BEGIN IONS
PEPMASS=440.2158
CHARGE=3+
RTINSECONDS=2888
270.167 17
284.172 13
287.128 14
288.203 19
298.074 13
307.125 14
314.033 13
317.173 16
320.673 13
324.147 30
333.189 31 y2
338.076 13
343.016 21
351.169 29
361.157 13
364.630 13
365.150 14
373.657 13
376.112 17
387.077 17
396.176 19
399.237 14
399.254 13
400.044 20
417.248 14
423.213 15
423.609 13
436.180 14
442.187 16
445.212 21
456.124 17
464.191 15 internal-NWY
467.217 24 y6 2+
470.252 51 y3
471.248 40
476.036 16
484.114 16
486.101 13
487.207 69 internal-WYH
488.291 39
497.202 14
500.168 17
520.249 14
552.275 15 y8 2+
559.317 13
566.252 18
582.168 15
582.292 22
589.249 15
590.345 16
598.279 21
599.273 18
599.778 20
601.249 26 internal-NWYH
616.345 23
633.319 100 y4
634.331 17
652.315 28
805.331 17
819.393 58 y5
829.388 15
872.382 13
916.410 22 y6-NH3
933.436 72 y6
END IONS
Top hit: SQGINWYHWK (almost certain)
Molecular formula: C63H83N17O15; Calculated monoisotopic mass: 1317.6255 Da; Precursor error: +0.1 ppm; Matched intensity: 34%; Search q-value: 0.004; Precursor neutral mass: 1317.626 Da; Specificity: one end was not made by the enzyme

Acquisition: Species: Homo sapiens. The sample: material: cerebral cortex; clinical group: chronic traumatic encephalopathy; extract: sarkosyl-insoluble fraction. Proteins were proteolysed with trypsin. The mass spectrometer was timsTOF Pro.